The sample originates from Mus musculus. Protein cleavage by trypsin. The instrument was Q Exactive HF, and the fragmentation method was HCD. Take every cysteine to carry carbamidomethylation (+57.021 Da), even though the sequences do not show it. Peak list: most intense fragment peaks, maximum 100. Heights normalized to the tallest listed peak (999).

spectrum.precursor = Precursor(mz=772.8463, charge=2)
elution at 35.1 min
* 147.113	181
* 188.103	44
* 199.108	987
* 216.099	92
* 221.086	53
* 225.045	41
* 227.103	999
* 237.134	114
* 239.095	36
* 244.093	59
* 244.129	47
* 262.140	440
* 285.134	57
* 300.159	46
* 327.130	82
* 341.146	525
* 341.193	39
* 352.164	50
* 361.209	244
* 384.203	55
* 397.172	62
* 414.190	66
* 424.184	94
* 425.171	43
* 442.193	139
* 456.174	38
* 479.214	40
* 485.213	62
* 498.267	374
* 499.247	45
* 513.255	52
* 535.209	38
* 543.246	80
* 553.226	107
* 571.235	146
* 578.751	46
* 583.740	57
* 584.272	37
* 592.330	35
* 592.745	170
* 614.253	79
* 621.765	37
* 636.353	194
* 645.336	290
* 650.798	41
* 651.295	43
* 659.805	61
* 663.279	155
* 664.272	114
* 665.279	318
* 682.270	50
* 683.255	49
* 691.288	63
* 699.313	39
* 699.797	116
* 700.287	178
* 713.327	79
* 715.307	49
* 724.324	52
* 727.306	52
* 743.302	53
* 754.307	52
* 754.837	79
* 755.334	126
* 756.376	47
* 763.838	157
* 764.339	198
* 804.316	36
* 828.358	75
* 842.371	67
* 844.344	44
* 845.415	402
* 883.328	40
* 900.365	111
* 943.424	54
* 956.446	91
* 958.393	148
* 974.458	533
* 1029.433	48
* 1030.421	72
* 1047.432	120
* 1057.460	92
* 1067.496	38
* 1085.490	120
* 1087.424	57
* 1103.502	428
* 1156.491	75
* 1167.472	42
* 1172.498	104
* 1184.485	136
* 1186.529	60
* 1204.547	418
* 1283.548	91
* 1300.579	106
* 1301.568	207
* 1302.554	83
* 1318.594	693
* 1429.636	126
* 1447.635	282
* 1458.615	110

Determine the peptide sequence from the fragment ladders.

A precursor at m/z 772.8463 with charge 2+ means a neutral mass of 1543.678 Da.

y ions read from the C-terminal end; the starting point is water plus a proton (19.018):
y1 147.113: +128.095 = K
y2 262.140: +115.027 = D
y3 361.209: +99.069 = V
y4 498.267: +137.058 = H
y5 645.336: +147.069 = F
y7 845.415: +200.079 = a gap that may be A + E (this step gives no order)
y8 974.458: +129.043 = E
y9 1103.502: +129.044 = E
y10 1204.547: +101.045 = T
y11 1318.594: +114.047 = N
y12 1447.635: +129.041 = E
Taking the last y ion from MH+ leaves 97.05 = P

Series: b; read from: N-terminus; start: a proton (1.007):
b2 227.103: +226.096 = a gap that may be E + P (this step gives no order)
b3 341.146: +114.043 = N
b4 442.193: +101.047 = T
b5 571.235: +129.042 = E
b? 900.365: +329.130 = residues not identified by this step
b? 1047.432: +147.067 = F
b? 1184.485: +137.053 = H
b? 1283.548: +99.063 = V
Going from the last b ion to the whole peptide (MH+ minus water): 243.13 = a gap that may be D + K, or R + S (this step gives no order)

That gives PENTEE<200.079>FHVDK; these steps do not settle the rest.

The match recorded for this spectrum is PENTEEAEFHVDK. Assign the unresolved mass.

AE weighs 200.080, for the gap of 200.079.
The peptide's calculated mass is 1543.679 Da.

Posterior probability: 99%
Ion assignments: 147.113 y(1) +K, 262.140 y(2) +D, 361.209 y(3) +V, 498.267 y(4) +H, 645.336 y(5) +F, 845.415 y(7) +AE, 974.458 y(8) +E, 1103.502 y(9) +E, 1204.547 y(10) +T, 1318.594 y(11) +N, 659.805 y(11)^2+, 1447.635 y(12) +E, 724.324 y(12)^2+, 227.103 b(2) +PE, 341.146 b(3) +N, 442.193 b(4) +T, 571.235 b(5) +E, 900.365 b(8) +EAE, 1047.432 b(9) +F, 1184.485 b(10) +H, 592.745 b(10)^2+, 1283.548 b(11) +V, 699.797 b(12)^2+ +D, 244.129 y(2)-H2O, 956.446 y(8)-H2O, 1085.490 y(9)-H2O, 543.246 y(9)-H2O^2+, 1186.529 y(10)-H2O, 1300.579 y(11)-H2O, 1301.568 y(11)-NH3, 650.798 y(11)-H2O^2+, 1429.636 y(12)-H2O, 424.184 b(4)-H2O, 425.171 b(4)-NH3, 553.226 b(5)-H2O, 682.270 b(6)-H2O, 683.255 b(6)-NH3, 883.328 b(8)-NH3, 583.740 b(10)-H2O^2+, 691.288 b(12)-NH3^2+, 199.108 a(2), 1156.491 a(10), 763.838 precursor-H2O^2+, 764.339 precursor-NH3^2+, 188.103 internal NT-CO, 216.099 internal NT, 237.134 internal HV, 244.093 internal EN, 285.134 internal FH, 352.164 internal HVD, 384.203 internal FHV, 485.213 internal AEFH, 651.295 y(11)-H2O^2+ isotope